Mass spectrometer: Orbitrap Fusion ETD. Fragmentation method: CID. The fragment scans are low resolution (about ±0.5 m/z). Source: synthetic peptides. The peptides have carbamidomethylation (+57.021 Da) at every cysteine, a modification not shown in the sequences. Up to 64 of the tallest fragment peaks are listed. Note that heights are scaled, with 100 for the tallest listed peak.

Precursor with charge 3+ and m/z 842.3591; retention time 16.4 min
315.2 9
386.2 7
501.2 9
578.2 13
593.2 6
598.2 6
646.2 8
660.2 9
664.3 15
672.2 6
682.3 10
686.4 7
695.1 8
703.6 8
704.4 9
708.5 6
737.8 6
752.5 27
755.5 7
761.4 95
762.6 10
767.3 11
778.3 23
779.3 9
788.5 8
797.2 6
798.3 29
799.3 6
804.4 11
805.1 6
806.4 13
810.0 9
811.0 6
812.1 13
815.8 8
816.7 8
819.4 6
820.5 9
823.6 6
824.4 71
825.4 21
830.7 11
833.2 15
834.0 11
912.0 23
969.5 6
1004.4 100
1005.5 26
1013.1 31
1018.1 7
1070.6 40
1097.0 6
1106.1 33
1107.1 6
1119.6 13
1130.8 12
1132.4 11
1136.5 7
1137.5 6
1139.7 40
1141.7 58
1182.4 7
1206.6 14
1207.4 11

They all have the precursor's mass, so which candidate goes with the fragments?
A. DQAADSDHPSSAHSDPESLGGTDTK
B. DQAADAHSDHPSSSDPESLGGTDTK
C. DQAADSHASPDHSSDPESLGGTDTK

Chosen: A (DQAADSDHPSSAHSDPESLGGTDTK). Matching the b and y ions to the spectrum gives 21 for A, 17 for B and 18 for C.

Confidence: firm
What each peak is: 578.2 y6 | 778.3 y8 | 1004.4 y10 | 1119.6 y11 | 1206.6 y12 | 672.2 y13 2+ | 912.0 y18 2+ | 969.5 y19 2+ | 1013.1 y20 2+ | 1070.6 y21 2+ | 1106.1 y22 2+ | 1141.7 y23 2+ | 315.2 b3 | 386.2 b4 | 1182.4 b12 | 660.2 b13 2+ | 703.6 b14 2+ | 761.4 b15 2+ | 810.0 b16 2+ | 1139.7 b23 2+ | 1097.0 y22-H2O 2+ | 1132.4 y23-H2O 2+ | 501.2 b5 or y15 3+ | 779.3 y8 isotope | 1005.5 y10 isotope | 1207.4 y12 isotope